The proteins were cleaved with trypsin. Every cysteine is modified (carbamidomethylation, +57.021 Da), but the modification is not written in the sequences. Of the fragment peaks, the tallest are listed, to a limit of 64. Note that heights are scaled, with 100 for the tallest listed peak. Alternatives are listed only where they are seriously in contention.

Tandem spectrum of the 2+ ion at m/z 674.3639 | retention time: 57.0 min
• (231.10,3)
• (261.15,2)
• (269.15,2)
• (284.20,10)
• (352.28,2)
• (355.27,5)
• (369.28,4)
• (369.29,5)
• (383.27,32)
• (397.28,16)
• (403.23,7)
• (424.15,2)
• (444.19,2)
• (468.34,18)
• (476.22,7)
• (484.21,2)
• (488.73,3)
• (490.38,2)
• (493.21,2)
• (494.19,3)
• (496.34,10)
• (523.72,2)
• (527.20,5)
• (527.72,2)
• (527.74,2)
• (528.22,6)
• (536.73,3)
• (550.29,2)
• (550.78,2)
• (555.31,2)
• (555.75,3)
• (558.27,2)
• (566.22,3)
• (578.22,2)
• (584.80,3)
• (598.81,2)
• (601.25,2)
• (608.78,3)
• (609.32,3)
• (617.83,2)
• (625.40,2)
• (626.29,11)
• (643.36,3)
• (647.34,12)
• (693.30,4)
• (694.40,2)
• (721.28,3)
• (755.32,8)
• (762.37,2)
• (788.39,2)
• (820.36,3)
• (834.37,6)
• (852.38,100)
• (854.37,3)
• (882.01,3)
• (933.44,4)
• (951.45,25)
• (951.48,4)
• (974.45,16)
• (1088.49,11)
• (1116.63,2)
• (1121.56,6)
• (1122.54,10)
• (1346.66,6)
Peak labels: y6 (626.29), y7 +E (755.32), y8 +P (852.38), y9 +V (951.45), y9++ (476.22), y11 +GI (1121.56), y12++ +L (617.83), b3 +LLG (284.20), b4 +I (397.28), b5 +V (496.34), y8-H2O (834.37), y9-H2O (933.44), y12-NH3++ (609.32), a4 (369.28), internal-LGIV (383.27)
First choice: LLGIVPEANDGHL
Certainty: 0.99
Alternatives: none
PTMs: none
Elemental formula: C60H98N16O19
Mass error: -4.6 ppm
Matched intensity: 55%
Cleavages seen: 7 of 12
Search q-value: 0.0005
Protein: Ectonucleotide pyrophosphatase/phosphodiesterase family member 7 (ENPP7, Q6UWV6)
Protein positions: 394-406
Organism: Homo sapiens
Order taken from the database: A8-L13